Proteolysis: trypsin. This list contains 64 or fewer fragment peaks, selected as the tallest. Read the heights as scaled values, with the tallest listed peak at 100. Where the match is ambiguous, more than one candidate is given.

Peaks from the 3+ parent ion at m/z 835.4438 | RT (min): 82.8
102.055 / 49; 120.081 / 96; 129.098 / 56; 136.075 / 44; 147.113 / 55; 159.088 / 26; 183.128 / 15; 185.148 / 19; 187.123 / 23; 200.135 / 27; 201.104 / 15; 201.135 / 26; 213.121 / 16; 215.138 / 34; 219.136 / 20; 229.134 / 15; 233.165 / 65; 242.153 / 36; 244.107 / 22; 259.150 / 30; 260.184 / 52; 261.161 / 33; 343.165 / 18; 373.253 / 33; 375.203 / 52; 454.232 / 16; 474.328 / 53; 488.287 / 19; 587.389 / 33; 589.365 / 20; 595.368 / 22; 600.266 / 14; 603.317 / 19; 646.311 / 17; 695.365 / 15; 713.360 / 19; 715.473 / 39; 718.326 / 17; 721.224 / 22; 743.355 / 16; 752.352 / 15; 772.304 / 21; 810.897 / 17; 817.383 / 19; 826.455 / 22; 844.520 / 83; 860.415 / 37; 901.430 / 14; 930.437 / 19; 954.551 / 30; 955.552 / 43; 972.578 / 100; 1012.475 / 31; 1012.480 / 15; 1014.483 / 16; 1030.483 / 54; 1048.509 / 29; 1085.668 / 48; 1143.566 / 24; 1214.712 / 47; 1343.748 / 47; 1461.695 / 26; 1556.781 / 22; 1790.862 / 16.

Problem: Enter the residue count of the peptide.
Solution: The peptide is 21 residues long.

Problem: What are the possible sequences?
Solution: FINIDQESTIEELQEQITLLK
Reliability: 99%

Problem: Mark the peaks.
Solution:
imm(E) 102.055
imm(F) 120.081
y1 147.113
int(TI) 215.138
a2 233.165
int(LQ) 242.153
b2 261.161
int(NID) 343.165
b3 375.203
y4 474.328
b4 488.287
b5 603.317
b6-H2O 713.360
y6 715.473
y7 844.520
b7 860.415
b8-NH3 930.437
y8-H2O 954.551
y8-NH3 955.552
y8 972.578
b9-H2O 1030.483
b9 1048.509
y9 1085.668
b10-H2O 1143.566
y10 1214.712
y11 1343.748

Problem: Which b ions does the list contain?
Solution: b2, b3, b4, b5, b7 and b9.

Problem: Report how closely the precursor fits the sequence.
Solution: Taking 835.4425 as the calculated m/z, the error equals +1.5 ppm.

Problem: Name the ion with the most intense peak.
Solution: m/z 972.578 = y8; the last 8 residues (QEQITLLK), charge 1+.